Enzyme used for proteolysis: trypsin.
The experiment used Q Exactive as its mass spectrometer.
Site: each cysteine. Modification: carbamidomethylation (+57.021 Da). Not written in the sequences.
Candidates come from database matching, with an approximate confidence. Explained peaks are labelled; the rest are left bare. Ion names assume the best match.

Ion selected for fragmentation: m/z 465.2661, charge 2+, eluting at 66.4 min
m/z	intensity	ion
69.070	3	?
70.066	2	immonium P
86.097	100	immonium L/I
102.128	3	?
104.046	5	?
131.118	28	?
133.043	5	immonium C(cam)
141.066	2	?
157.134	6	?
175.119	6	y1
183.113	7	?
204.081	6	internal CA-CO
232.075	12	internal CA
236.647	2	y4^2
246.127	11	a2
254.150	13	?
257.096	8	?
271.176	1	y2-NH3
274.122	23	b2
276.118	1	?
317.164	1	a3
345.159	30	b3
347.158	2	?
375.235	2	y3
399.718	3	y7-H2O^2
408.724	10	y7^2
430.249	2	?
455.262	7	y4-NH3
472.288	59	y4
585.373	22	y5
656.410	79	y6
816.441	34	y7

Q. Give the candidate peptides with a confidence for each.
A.
#1 ICALPSLR, 0.99

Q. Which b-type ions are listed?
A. b2 and b3.